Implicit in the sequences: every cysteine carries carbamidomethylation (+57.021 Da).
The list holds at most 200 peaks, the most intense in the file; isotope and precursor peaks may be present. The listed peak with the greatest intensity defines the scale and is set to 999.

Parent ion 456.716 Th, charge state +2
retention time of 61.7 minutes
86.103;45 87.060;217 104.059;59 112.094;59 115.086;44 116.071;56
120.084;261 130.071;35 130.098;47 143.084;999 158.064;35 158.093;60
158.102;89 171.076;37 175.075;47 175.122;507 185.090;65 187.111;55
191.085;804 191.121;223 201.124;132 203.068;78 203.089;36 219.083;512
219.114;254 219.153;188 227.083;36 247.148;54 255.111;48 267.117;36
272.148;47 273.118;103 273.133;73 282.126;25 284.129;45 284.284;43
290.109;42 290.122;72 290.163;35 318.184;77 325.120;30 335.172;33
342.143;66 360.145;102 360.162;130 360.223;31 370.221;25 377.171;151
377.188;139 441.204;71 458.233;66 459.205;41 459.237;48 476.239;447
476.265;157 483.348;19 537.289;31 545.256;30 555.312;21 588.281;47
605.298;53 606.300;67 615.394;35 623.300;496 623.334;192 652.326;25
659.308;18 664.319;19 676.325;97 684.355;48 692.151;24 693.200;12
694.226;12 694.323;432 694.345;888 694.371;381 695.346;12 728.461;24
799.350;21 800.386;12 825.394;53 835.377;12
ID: SMAFVSDR, high
PTMs: none | Monoisotopic mass: 911.4171 Da | Cleavages seen: 6 of 7 | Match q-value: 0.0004 | Protein match: Tol-Pal system protein TolB (tolB, O25751) | Residues: 287-294 | Neutral mass: 911.417 Da | Order not fixed by the main ion series: S6-D7
Peak identities: y6 = 694.35; a2 = 191.09; b2 = 219.08; y1 = 175.12; y4 = 476.24; y3 = 377.17; y2-NH3 = 273.12; y3-NH3 = 360.15; AFV internal = 318.18; b3 = 290.12; y5-NH3 = 606.30; y4-H2O = 458.23; y1-NH3 = 158.09; y5-H2O = 605.30; y7 = 825.39; y6 isotope = 695.35

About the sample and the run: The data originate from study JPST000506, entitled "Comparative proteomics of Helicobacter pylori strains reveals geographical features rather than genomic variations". The sample: organism: Helicobacter pylori. The digesting enzyme was trypsin.